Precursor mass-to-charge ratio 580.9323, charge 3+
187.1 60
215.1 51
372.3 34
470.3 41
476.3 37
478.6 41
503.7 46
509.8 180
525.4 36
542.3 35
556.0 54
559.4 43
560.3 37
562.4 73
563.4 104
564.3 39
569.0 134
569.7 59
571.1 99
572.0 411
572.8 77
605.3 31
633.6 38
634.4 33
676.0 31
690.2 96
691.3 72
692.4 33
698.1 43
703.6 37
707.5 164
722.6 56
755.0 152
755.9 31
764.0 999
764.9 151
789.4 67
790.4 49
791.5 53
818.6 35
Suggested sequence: DVIM[+15.9949]ESDKDSEELSK
Chance of being right: 0.99
Alternative assignments: none in contention
Formula: C70H117N17O32S | Calculated monoisotopic mass: 1739.7771 Da | Precursor mass error: -1.2 ppm | Share of listed intensity explained: 43% | Bond coverage: 4 of 14 | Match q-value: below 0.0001 | Measured neutral mass: 1739.775 Da | Order not shown by the fragments: D1-V2, M4-S10, E12-K15
Peak labels: 187.1 a2 | 215.1 b2 | 476.3 y4 | 509.8 y13³⁺ | 569.0 b10²⁺ | 605.3 y5 | 707.5 y12²⁺ | 764.0 y13²⁺

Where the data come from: Sampled organism(s): Magallana gigas. Recorded for this sample: material: gill mitochondria; extract: phosphoprotein-enriched mitochondrial proteins. Digested with trypsin. MS2 resolution: low (0.5 m/z tolerance).